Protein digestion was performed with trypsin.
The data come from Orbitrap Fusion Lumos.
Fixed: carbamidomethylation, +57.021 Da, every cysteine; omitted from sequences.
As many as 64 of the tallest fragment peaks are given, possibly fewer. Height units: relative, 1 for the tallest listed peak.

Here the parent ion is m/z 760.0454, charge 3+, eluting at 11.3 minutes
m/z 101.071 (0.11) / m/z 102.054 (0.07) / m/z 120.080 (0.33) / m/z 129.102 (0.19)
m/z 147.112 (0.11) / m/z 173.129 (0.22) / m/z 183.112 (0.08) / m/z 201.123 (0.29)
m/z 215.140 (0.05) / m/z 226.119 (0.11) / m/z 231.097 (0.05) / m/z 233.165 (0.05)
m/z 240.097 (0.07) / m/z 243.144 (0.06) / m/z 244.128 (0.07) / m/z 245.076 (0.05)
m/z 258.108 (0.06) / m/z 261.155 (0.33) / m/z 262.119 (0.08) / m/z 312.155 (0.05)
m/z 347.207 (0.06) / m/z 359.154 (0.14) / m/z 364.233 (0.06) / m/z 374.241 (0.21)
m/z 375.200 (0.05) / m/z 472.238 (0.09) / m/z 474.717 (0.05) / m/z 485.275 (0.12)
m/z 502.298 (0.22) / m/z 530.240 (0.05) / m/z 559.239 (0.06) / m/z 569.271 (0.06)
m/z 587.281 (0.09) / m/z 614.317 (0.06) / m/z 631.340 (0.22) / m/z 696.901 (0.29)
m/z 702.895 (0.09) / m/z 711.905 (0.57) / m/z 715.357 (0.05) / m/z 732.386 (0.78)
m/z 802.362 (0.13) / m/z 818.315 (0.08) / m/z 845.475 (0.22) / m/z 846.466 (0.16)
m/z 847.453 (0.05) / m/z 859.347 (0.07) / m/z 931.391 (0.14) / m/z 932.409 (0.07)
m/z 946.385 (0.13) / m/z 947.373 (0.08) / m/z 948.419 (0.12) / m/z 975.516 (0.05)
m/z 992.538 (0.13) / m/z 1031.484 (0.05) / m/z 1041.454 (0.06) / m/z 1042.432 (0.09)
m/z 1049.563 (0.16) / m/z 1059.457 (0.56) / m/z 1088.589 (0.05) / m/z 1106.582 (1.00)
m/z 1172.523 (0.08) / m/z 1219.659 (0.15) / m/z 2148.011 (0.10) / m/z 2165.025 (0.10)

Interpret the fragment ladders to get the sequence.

The precursor, m/z 760.0454 with charge state 3+, has neutral mass 2277.114 Da.

y-ion ladder, read starting at the C-terminus, from H2O plus a proton (19.018):
y1 147.112: +128.094 = K
y2 261.155: +114.043 = N
y3 374.241: +113.086 = L/I
y4 502.298: +128.057 = Q
y5 631.340: +129.042 = E
y6 732.386: +101.046 = T
y7 845.475: +113.089 = L/I
y8 992.538: +147.063 = F
y9 1049.563: +57.025 = G
y10 1106.582: +57.019 = G
y11 1219.659: +113.077 = L/I
y? 2165.025: +945.366 = an unread stretch
Difference between MH+ and the last y ion: 113.10 = L/I

b series (read from the N-terminus; start 1.007, a proton):
b2 201.123: +200.116 = a mass that would fit L/I + S, or T + V
b? 559.239: +358.116 = an unread stretch
b? 802.362: +243.123 = a mass that would fit D + K, or R + S
b? 931.391: +129.029 = E
b? 1059.457: +128.066 = Q
b? 1172.523: +113.066 = L/I

Given the precursor mass, the b ion at 201.123 and the y ion at 2165.025 break bonds that are 87.02 apart: S

The steps fix LS[358.116][243.123]EQLGGFLTEQLNK, where a mass stands for residues that they leave open. I and L are not distinguished.

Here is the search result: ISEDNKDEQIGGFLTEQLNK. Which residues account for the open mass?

- EDN: calculated 358.112, observed 358.116
- KD: calculated 243.122, observed 243.123
Total: 2277.112 Da calculated, 2277.114 Da from the precursor.

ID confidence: 99%
Peak assignments: 101.07 = Imm-Q; 102.05 = Imm-E; 120.08 = Imm-F; 129.10 = y1-H2O; 147.11 = y1; 173.13 = a2; 183.11 = b2-H2O; 201.12 = b2; 215.14 = internal LT; 231.10 = internal TE; 240.10 = internal EQ-H2O; 243.14 = y4-NH3++; 244.13 = y2-NH3; 245.08 = internal ED; 258.11 = internal EQ; 261.16 = y2; 262.12 = internal GGF; 312.16 = b3-H2O; 359.15 = internal TEQ; 374.24 = y3; 375.20 = internal IGGF; 472.24 = internal LTEQ; 485.28 = y4-NH3; 502.30 = y4; 530.24 = b9++; 559.24 = b5; 614.32 = y5-NH3; 631.34 = y5; 715.36 = y6-NH3; 732.39 = y6; 802.36 = b7; 845.48 = y7; 931.39 = b8; 975.52 = y8-NH3; 992.54 = y8; 1041.45 = b9-H2O; 1042.43 = b9-NH3; 1049.56 = y9; 1059.46 = b9; 1088.59 = y10-H2O; 1106.58 = y10; 1172.52 = b10; 1219.66 = y11; 2148.01 = y19-NH3; 2165.03 = y19